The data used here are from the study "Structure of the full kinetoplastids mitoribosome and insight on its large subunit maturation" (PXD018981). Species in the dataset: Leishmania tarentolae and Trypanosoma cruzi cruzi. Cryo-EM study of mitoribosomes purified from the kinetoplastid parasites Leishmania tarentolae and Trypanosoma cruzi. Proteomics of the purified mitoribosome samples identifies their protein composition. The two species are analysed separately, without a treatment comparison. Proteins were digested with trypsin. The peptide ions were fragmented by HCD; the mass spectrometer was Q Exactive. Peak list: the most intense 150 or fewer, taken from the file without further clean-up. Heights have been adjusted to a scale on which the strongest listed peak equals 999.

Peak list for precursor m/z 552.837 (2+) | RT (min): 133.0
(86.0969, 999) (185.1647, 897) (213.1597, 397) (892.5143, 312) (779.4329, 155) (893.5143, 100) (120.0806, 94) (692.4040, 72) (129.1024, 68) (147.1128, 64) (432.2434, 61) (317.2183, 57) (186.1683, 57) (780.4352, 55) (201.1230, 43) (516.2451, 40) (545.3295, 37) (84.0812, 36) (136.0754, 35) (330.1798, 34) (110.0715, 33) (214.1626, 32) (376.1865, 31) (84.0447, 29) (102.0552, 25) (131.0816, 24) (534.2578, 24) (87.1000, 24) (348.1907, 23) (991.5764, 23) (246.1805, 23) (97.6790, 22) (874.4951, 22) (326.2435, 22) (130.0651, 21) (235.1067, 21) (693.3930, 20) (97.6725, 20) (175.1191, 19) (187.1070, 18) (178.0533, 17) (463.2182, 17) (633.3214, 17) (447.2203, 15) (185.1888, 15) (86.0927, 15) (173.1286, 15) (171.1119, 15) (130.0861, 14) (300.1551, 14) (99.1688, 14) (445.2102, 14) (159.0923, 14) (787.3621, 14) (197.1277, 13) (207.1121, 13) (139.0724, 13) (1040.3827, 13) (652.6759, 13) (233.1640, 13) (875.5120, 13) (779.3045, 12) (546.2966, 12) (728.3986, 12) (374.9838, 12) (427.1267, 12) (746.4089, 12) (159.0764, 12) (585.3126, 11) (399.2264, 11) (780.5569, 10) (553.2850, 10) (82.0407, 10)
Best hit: LVLSFLDAVK
Estimated probability: 99%
Lower-ranked matches: none found
Mods: none
Molecular formula: C53H89N11O14
Calculated monoisotopic mass: 1103.6590 Da
Share of listed intensity explained: 86%
Backbone bonds with an ion: 9 of 9
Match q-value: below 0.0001
Protein match: Chaperone protein DNAJ, putative (LtaPh_0409100, A0A640K813)
Residues: 243-252
Measured neutral mass: 1103.659 Da
Order not shown by the fragments: none
Annotation:
147.1128: y1 +K
246.1805: y2 +V
317.2183: y3 +A
432.2434: y4 +D
545.3295: y5 +L
692.4040: y6 +F
779.4329: y7 +S
892.5143: y8 +L
991.5764: y9 +V
213.1597: b2 +LV
326.2435: b3 +L
129.1024: y1-H2O
130.0861: y1-NH3
874.4951: y8-H2O
185.1647: a2
171.1119: AV internal
173.1286: LS-CO internal
201.1230: LS internal
207.1121: SF-CO internal
235.1067: SF internal
300.1551: LDA internal
330.1798: LSF-H2O internal
348.1907: LSF internal
376.1865: FLD internal
399.2264: LDAV internal
447.2203: FLDA internal
463.2182: SFLD internal
84.0812: imm(K-NH3)
86.0969: imm(L/I)
120.0806: imm(F)
87.1000: imm(L/I) 13C
186.1683: a2 13C
214.1626: b2 13C
780.4352: y7 13C
893.5143: y8 13C